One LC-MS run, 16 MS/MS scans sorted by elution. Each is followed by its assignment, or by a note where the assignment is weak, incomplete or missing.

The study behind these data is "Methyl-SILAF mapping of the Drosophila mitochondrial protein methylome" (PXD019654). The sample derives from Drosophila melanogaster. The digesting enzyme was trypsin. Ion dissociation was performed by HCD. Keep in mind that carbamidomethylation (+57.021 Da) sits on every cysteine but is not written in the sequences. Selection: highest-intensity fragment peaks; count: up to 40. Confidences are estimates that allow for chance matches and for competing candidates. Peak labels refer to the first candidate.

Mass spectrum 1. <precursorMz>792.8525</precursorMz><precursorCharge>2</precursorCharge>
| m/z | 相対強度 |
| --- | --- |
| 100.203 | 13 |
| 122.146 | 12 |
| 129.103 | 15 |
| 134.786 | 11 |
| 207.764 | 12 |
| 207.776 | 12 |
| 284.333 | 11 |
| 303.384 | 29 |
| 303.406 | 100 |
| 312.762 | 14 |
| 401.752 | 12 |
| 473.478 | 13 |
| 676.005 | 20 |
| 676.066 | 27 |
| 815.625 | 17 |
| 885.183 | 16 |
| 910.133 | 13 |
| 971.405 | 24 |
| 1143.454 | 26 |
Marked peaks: 971.41 is y9+ | 1143.45 is y11+
Possible peptides:
- KANQGDYDSSAASDR (prob. 60%)
- another sequence or form (prob. 40%)
Measured neutral mass: 1583.690 Da

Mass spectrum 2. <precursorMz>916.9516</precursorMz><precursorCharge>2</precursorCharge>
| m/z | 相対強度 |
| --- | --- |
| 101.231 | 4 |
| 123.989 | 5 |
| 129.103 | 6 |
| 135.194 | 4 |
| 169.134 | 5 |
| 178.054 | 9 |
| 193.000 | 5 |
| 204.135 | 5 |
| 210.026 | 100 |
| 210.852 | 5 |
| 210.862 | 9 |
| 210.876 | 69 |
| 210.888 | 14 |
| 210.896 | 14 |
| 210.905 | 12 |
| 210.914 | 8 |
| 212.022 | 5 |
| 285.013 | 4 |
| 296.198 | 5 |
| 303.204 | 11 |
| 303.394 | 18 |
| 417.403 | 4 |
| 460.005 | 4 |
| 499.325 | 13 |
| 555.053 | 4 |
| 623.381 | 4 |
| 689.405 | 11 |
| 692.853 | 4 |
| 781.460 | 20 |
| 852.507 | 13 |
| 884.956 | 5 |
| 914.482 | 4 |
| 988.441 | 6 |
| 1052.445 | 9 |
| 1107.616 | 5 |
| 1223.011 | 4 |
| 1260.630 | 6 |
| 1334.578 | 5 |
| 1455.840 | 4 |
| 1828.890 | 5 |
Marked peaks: 204.14 is y2+ | 303.20 is y3+ | 499.33 is y5+ | 781.46 is y8+ | 1052.45 is b9+ | 1334.58 is b12+ | 129.10 is y1-H2O+ | 1107.62 is y11-CH4SO+ | 988.44 is b9-CH4SO+ | 884.96 is parent-CH4SO++
Possible peptides:
- SCTAEIM[Oxidation]KDPGQPVVGK (prob. 90%)
PTMs: oxidation on M7
Cleavages seen: 4 of 16
Measured neutral mass: 1831.889 Da

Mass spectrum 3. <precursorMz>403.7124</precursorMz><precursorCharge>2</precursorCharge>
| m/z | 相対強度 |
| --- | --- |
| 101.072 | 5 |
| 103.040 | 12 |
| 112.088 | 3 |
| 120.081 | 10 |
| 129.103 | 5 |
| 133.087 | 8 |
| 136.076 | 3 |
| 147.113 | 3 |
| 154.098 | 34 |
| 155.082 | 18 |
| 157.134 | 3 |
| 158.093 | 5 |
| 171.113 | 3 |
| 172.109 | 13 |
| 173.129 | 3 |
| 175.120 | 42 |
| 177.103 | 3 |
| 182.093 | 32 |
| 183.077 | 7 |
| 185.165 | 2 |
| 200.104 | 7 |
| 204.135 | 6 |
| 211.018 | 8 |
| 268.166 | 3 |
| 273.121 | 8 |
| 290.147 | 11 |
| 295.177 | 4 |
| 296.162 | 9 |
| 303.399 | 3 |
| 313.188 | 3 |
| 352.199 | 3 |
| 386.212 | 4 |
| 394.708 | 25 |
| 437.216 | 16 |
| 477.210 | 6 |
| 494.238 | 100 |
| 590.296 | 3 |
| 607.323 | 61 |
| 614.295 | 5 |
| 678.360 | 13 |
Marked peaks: 175.12 is y1+ | 290.15 is y2+ | 437.22 is y3+ | 494.24 is y4+ | 607.32 is y5+ | 678.36 is y6+ | 200.10 is b2+ | 313.19 is b3+ | 158.09 is y1-NH3+ | 273.12 is y2-NH3+ | 477.21 is y4-NH3+ | 590.30 is y5-NH3+ | 182.09 is b2-H2O+ | 183.08 is b2-NH3+ | 295.18 is b3-H2O+ | 296.16 is b3-NH3+ | 352.20 is b4-H2O+ | 614.30 is b6-H2O+ | 101.07 is a1+ | 172.11 is a2+ | 394.71 is parent-H2O++ | 171.11 is internal LG | 112.09 is Imm-R-NH3 | 120.08 is Imm-F
Possible peptides:
- QALGFDR (prob. 99%)
PTMs: none
Cleavages seen: 6 of 6
Measured neutral mass: 805.410 Da

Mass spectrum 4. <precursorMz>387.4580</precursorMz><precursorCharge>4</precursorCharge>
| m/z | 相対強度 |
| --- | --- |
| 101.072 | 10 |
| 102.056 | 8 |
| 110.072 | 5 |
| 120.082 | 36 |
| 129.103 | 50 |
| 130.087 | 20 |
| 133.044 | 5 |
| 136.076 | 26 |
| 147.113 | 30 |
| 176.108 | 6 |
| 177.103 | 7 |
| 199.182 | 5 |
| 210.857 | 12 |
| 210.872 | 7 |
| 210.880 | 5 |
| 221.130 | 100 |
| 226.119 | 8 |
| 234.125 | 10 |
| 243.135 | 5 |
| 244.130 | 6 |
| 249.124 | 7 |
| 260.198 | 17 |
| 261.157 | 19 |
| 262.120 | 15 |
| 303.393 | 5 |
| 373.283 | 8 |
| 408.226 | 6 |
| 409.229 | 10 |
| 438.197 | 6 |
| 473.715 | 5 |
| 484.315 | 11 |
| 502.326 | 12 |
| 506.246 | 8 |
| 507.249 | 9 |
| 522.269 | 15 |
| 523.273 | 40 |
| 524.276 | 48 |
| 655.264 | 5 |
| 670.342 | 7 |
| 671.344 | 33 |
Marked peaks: 147.11 is y1+ | 260.20 is y2+ | 373.28 is y3+ | 502.33 is y4+ | 438.20 is b7++ | 473.72 is b8++ | 129.10 is y1-H2O+ | 130.09 is y1-NH3+ | 484.32 is y4-H2O+ | 408.23 is y7-NH3++ | 102.06 is Imm-E | 110.07 is Imm-H | 133.04 is Imm-C(cam) | 136.08 is Imm-Y
Possible peptides:
- YKNTAHCAVEILK (prob. 99%)
PTMs: only the fixed ones
Cleavages seen: 6 of 12
Measured neutral mass: 1545.803 Da

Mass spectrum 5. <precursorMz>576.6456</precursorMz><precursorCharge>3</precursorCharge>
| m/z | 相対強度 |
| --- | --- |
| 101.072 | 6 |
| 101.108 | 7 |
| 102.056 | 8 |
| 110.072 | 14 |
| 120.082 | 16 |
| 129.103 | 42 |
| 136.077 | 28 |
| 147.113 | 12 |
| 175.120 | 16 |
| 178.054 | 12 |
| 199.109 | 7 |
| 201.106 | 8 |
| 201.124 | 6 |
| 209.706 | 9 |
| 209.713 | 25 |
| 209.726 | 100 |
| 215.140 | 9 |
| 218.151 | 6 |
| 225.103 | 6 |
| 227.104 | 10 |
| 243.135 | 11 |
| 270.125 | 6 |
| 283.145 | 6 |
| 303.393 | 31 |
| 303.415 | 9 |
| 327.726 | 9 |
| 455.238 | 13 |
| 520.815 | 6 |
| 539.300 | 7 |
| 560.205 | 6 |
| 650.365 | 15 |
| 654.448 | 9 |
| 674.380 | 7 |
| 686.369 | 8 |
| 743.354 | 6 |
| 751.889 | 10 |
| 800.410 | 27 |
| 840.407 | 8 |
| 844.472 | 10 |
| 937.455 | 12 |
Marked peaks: 175.12 is y1+ | 654.45 is y5+ | 327.73 is y5++ | 520.82 is y9++ | 686.37 is y12++ | 751.89 is y13++ | 800.41 is y14++ | 101.11 is a1+ | 102.06 is Imm-E
Possible peptides:
- KPMTDDVTGEPLIRR (prob. 90%)
PTMs: none
Cleavages seen: 6 of 14
Measured neutral mass: 1726.915 Da

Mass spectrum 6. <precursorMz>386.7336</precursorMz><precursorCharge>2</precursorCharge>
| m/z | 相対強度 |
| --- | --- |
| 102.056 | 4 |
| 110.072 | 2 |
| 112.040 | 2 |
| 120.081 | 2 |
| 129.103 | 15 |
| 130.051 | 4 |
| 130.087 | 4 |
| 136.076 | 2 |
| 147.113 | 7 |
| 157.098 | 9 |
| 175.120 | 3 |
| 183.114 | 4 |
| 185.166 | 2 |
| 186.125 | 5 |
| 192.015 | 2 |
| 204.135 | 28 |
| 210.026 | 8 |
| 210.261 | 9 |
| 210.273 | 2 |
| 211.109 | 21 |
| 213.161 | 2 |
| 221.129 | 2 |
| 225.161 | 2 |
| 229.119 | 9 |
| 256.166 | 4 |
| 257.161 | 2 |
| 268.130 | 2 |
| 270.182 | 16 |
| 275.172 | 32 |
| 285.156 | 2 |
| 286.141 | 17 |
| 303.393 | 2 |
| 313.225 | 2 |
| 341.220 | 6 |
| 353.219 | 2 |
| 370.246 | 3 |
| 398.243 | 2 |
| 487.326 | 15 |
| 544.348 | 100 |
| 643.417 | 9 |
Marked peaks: 147.11 is y1+ | 204.14 is y2+ | 275.17 is y3+ | 487.33 is y5+ | 544.35 is y6+ | 643.42 is y7+ | 130.05 is b1+ | 229.12 is b2+ | 286.14 is b3+ | 129.10 is y1-H2O+ | 130.09 is y1-NH3+ | 186.13 is y2-H2O+ | 257.16 is y3-H2O+ | 370.25 is y4-H2O+ | 211.11 is b2-H2O+ | 268.13 is b3-H2O+ | 102.06 is a1+ | 157.10 is internal VG | 185.17 is internal VL-CO | 213.16 is internal VL | 256.17 is internal VGV | 270.18 is internal GVL | 341.22 is internal GVLA
Possible peptides:
- [Acetyl]-SVGVLAGK (prob. 99%)
PTMs: acetylation on the N-terminus
Cleavages seen: 6 of 7
Measured neutral mass: 771.453 Da

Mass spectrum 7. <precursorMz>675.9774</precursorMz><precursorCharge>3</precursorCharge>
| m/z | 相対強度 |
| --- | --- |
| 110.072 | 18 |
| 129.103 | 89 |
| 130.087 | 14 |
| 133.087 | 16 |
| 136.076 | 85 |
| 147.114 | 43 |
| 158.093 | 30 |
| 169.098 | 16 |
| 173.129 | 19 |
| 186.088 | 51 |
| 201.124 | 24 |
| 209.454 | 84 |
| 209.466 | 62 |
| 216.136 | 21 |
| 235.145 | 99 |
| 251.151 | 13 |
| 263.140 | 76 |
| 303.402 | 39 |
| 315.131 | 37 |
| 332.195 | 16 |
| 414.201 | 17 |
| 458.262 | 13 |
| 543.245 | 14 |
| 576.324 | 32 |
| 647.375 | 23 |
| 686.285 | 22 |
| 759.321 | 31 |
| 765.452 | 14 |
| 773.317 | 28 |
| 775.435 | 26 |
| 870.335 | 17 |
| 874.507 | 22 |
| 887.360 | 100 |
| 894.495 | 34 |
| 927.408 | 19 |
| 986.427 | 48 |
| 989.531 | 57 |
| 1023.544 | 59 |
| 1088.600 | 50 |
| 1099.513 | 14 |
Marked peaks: 147.11 is y1+ | 686.29 is y5+ | 773.32 is y6+ | 887.36 is y7+ | 986.43 is y8+ | 1099.51 is y9+ | 186.09 is b2+ | 315.13 is b3+ | 414.20 is b4+ | 543.25 is b5+ | 759.32 is b7+ | 927.41 is b9+ | 129.10 is y1-H2O+ | 130.09 is y1-NH3+ | 870.34 is y7-NH3+ | 158.09 is a2+ | 136.08 is Imm-Y
Possible peptides:
- NAEVEDTPALVNSSCYEK (prob. 99%)
PTMs: only the fixed ones
Cleavages seen: 11 of 17
Measured neutral mass: 2024.910 Da
Another precursor seems to contribute: VYVDVQTTINAK, charge 2, m/z 675.87; its peaks: 263.14 is b2+ | 332.20 is y3+ | 647.38 is y6+ | 775.44 is y7+ | 874.51 is y8+ | 989.53 is y9+ | 1088.60 is y10+

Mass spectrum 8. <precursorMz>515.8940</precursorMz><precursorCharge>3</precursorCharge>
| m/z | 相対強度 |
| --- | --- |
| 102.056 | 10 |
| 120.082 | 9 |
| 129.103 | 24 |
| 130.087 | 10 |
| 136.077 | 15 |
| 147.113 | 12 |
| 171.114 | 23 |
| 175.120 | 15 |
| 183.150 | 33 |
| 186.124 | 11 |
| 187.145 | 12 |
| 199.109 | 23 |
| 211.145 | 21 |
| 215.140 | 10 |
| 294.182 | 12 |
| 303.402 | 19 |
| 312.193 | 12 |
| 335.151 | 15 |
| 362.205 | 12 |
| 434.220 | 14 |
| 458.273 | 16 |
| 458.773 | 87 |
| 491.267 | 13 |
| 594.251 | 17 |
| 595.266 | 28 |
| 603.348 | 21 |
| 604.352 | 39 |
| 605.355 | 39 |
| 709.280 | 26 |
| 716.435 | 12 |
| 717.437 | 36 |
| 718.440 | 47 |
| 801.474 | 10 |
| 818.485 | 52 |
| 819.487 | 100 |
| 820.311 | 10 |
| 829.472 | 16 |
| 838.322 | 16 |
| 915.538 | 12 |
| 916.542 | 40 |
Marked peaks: 175.12 is y1+ | 335.15 is y2+ | 434.22 is y3+ | 594.25 is y4+ | 709.28 is y5+ | 838.32 is y6+ | 595.27 is b5+ | 820.31 is y6-H2O+ | 102.06 is a1+
Possible peptides:
- EHAWALEDCVCR (prob. 99%)
PTMs: only the fixed ones
Cleavages seen: 7 of 11
Measured neutral mass: 1544.660 Da
Another precursor seems to contribute: LPTLLQNTK, charge 2, m/z 514.31; its peaks: 147.11 is y1+ | 211.15 is b2+ | 312.19 is b3+ | 362.21 is y3+ | 603.35 is y5+ | 716.44 is y6+

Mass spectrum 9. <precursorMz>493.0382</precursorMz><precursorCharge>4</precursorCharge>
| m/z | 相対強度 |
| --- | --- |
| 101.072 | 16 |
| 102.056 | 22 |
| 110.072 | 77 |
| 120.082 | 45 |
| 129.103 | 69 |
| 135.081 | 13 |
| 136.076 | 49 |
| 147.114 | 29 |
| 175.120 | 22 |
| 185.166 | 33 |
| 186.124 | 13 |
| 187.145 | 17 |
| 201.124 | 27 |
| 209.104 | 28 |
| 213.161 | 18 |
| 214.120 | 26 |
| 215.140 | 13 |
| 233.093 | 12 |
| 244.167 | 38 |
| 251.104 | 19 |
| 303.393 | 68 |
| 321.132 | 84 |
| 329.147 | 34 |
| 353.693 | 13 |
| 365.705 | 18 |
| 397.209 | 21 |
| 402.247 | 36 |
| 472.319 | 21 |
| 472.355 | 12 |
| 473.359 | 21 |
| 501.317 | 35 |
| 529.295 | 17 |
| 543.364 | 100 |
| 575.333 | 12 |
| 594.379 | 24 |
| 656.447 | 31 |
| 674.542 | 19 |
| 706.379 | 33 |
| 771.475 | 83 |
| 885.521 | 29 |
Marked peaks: 147.11 is y1+ | 244.17 is y2+ | 209.10 is b2+ | 365.71 is b7++ | 529.30 is b10++ | 129.10 is y1-H2O+ | 575.33 is b6-H2O+ | 101.07 is Imm-Q | 102.06 is Imm-E | 110.07 is Imm-H
Possible peptides:
- HAILASHVLDAEQVKLPK (prob. 90%)
PTMs: none
Cleavages seen: 5 of 17
Measured neutral mass: 1968.124 Da

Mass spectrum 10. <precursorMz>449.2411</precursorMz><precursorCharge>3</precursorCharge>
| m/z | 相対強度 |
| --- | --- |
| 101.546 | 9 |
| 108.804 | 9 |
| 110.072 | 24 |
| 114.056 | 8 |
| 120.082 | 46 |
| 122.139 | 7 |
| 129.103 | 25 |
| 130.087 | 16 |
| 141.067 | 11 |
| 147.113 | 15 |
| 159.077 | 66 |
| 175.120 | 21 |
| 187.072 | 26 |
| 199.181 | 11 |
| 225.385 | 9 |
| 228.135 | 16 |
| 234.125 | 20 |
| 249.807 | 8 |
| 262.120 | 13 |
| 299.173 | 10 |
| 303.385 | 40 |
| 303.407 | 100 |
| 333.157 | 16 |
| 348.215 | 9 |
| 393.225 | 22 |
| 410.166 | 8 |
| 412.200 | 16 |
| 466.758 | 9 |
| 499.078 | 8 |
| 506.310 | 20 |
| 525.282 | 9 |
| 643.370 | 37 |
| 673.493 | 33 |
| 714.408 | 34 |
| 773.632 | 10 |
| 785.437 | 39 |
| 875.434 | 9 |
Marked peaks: 175.12 is y1+ | 393.23 is y3+ | 506.31 is y4+ | 643.37 is y5+ | 714.41 is y6+ | 785.44 is y7+ | 466.76 is y8++ | 187.07 is b2+ | 159.08 is a2+ | 228.14 is internal LN | 234.13 is internal NF-CO | 262.12 is internal NF | 299.17 is internal ALN | 333.16 is internal NFA | 110.07 is Imm-H | 120.08 is Imm-F
Possible peptides:
- DALNFAAHIAFR (prob. 99%)
PTMs: none
Cleavages seen: 8 of 11
Measured neutral mass: 1344.701 Da

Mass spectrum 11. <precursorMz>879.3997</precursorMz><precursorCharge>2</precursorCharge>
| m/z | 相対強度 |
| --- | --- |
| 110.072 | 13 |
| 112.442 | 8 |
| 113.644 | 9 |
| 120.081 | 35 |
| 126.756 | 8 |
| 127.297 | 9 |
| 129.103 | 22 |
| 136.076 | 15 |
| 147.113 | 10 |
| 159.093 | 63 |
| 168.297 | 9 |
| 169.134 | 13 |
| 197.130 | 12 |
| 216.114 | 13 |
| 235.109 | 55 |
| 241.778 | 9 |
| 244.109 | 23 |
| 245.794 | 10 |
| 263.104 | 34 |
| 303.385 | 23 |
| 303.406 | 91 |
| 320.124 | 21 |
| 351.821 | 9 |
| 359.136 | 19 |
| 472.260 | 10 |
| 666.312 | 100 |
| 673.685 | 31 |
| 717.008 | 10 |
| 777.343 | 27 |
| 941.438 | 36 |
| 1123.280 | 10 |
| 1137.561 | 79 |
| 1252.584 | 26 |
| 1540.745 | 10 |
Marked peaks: 147.11 is y1+ | 666.31 is y6+ | 941.44 is y8+ | 1137.56 is y10+ | 1252.58 is y11+ | 263.10 is b2+ | 320.12 is b3+ | 129.10 is y1-H2O+ | 777.34 is y7-NH3+ | 235.11 is a2+ | 169.13 is internal PV-CO | 197.13 is internal PV | 216.11 is internal GW-CO | 244.11 is internal GW | 359.14 is internal GWD | 472.26 is internal PVFQ | 120.08 is Imm-F | 136.08 is Imm-Y | 159.09 is Imm-W
Possible peptides:
- DFGWDPVFQPSGYDK (prob. 99%)
PTMs: none
Cleavages seen: 7 of 14
Measured neutral mass: 1756.785 Da

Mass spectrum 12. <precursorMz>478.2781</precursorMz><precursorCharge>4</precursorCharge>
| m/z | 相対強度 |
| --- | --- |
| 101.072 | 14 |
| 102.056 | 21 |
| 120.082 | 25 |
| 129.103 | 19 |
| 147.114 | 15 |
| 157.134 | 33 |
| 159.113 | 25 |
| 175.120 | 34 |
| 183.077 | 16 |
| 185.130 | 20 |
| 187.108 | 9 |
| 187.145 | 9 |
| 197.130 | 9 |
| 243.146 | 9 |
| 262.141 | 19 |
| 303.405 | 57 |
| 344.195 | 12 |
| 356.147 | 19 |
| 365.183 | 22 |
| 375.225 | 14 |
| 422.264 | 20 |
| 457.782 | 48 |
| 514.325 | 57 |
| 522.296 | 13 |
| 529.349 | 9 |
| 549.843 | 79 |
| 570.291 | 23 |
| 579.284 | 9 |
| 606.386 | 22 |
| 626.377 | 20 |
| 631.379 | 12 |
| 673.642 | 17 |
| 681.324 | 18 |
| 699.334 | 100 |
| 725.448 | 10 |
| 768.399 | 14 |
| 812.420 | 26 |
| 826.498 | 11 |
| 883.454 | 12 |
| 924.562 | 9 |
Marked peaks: 175.12 is y1+ | 422.26 is y7++ | 457.78 is y8++ | 514.33 is y9++ | 549.84 is y10++ | 606.39 is y11++ | 243.15 is b2+ | 344.20 is b3+ | 570.29 is b5+ | 699.33 is b6+ | 812.42 is b7+ | 883.45 is b8+ | 626.38 is y5-NH3+ | 725.45 is y6-NH3+ | 826.50 is y7-NH3+ | 681.32 is b6-H2O+ | 157.13 is internal IA-CO | 185.13 is internal IA | 356.15 is internal PEE | 101.07 is Imm-Q | 102.06 is Imm-E
Possible peptides:
- KNTPEEIALATVQALRR (prob. 99%)
PTMs: none
Cleavages seen: 9 of 16
Measured neutral mass: 1909.083 Da

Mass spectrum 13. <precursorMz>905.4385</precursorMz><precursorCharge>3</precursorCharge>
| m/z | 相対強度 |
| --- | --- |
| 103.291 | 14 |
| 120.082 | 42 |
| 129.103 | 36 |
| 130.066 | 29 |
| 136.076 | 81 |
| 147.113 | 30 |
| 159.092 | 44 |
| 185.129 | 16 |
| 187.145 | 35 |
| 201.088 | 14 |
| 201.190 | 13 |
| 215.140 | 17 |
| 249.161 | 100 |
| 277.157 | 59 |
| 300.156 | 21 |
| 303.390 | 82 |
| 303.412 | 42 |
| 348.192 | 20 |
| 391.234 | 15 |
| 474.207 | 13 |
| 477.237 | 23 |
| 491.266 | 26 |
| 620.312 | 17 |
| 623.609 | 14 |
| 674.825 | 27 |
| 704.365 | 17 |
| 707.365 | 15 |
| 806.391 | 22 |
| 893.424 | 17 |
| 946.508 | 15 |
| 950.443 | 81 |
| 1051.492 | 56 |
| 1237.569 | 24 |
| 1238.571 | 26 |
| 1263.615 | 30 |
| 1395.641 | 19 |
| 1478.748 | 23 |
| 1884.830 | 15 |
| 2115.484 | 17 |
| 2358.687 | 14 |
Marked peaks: 147.11 is y1+ | 491.27 is y4+ | 620.31 is y5+ | 806.39 is y6+ | 893.42 is y7+ | 950.44 is y8+ | 1051.49 is y9+ | 1237.57 is y10+ | 1395.64 is y12+ | 277.16 is b2+ | 348.19 is b3+ | 477.24 is b4+ | 704.37 is b6+ | 946.51 is b8+ | 129.10 is y1-H2O+ | 249.16 is a2+ | 185.13 is internal LA | 201.09 is internal AE | 300.16 is internal AEV | 474.21 is internal ENMV | 120.08 is Imm-F | 136.08 is Imm-Y | 159.09 is Imm-W | 1238.57 is y10+ isotope
Possible peptides:
- YLAEVQKNPEFGTWTGSWENMVK (prob. 99%)
PTMs: none
Cleavages seen: 14 of 22
Measured neutral mass: 2713.294 Da

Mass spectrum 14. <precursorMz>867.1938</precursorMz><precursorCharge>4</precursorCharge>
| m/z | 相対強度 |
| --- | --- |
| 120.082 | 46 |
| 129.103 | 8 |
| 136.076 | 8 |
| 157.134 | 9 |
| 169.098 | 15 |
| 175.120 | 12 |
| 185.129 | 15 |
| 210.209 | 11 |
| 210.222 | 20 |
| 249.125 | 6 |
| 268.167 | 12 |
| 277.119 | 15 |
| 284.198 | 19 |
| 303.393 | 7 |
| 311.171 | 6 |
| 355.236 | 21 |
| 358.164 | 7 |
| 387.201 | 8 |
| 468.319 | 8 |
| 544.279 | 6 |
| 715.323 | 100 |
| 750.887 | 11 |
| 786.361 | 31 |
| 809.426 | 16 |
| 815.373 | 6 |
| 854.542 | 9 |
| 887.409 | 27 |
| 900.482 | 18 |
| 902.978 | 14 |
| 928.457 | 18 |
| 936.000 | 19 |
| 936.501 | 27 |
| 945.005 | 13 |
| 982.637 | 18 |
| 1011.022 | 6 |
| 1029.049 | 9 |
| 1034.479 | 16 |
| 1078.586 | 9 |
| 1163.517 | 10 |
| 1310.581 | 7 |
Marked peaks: 175.12 is y1+ | 387.20 is y3+ | 715.32 is y6+ | 358.16 is y6++ | 786.36 is y7+ | 887.41 is y8+ | 1034.48 is y9+ | 1163.52 is y10+ | 1310.58 is y11+ | 815.37 is b8+ | 928.46 is b9+ | 809.43 is b16++ | 945.01 is b19++ | 1029.05 is b21++ | 1078.59 is b22++ | 750.89 is b15-H2O++ | 900.48 is b18-H2O++ | 936.00 is b19-H2O++ | 157.13 is internal AL-CO | 169.10 is internal AP | 185.13 is internal AL | 249.13 is internal FT | 268.17 is internal PAV | 277.12 is internal FE | 544.28 is internal PAVFE | 120.08 is Imm-F | 136.08 is Imm-Y | 936.50 is b19-H2O++ isotope
Possible peptides:
- GYSADHALIPHGLSVVISAPAVFEFTAPACPDR (prob. 90%)
PTMs: only the fixed ones
Cleavages seen: 13 of 32
Measured neutral mass: 3464.746 Da

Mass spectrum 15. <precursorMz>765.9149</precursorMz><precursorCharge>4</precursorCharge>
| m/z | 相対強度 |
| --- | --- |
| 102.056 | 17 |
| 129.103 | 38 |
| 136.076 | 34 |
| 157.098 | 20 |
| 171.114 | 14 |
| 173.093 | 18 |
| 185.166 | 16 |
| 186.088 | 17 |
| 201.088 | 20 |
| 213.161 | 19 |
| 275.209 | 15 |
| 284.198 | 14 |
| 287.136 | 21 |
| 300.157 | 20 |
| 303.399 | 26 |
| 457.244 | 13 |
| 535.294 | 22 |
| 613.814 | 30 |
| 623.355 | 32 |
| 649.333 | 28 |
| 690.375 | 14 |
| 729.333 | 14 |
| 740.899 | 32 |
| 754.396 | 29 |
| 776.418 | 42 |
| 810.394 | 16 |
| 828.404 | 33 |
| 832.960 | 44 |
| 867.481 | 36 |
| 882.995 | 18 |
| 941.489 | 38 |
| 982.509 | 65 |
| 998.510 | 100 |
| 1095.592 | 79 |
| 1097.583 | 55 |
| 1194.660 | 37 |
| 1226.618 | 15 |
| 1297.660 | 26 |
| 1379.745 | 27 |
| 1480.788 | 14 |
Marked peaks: 275.21 is y2+ | 623.36 is y5+ | 754.40 is y6+ | 867.48 is y7+ | 982.51 is y8+ | 1095.59 is y9+ | 1194.66 is y10+ | 1379.75 is y12+ | 690.38 is y12++ | 1480.79 is y13+ | 740.90 is y13++ | 776.42 is y14++ | 832.96 is y15++ | 729.33 is b7+ | 828.40 is b8+ | 941.49 is b9+ | 998.51 is b10+ | 1097.58 is b11+ | 1226.62 is b12+ | 613.81 is b12++ | 1297.66 is b13+ | 649.33 is b13++ | 129.10 is y1-H2O+ | 810.39 is b8-H2O+ | 157.10 is internal GV | 171.11 is internal LG | 173.09 is internal AT | 185.17 is internal VL-CO | 186.09 is internal GQ | 201.09 is internal EA | 213.16 is internal VL | 284.20 is internal AVL | 287.14 is internal TGQ | 300.16 is internal VEA | 102.06 is Imm-E | 136.08 is Imm-Y
Possible peptides:
- YGNLHGSVLGVEAVLATGQVLDLMSNFKK (prob. 99%)
PTMs: none
Cleavages seen: 18 of 28
Measured neutral mass: 3059.630 Da

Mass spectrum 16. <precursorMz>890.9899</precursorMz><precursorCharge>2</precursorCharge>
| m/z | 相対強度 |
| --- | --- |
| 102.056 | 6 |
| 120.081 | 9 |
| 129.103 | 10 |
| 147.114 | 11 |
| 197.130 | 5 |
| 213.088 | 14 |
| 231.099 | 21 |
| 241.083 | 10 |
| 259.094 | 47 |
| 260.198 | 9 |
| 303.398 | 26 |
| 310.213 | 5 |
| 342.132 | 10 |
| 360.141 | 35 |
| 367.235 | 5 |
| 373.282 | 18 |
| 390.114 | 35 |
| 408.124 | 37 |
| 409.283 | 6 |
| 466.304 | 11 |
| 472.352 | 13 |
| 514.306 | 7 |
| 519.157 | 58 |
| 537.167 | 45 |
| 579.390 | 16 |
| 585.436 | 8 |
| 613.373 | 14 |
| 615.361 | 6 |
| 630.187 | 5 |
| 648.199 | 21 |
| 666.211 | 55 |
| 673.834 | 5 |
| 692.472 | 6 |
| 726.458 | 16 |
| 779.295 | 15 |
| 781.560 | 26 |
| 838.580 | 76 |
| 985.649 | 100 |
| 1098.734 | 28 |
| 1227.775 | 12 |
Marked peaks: 147.11 is y1+ | 260.20 is y2+ | 373.28 is y3+ | 472.35 is y4+ | 585.44 is y5+ | 781.56 is y7+ | 838.58 is y8+ | 985.65 is y9+ | 1098.73 is y10+ | 1227.78 is y11+ | 129.10 is y1-H2O+ | 310.21 is internal PVL | 342.13 is internal TEE-H2O | 360.14 is internal TEE | 367.24 is internal GPVL | 409.28 is internal PVLV | 102.06 is Imm-E | 120.08 is Imm-F
Possible peptides:
- CYTEEIFGPVLVILK (prob. 99%)
PTMs: only the fixed ones
Cleavages seen: 10 of 14
Measured neutral mass: 1779.965 Da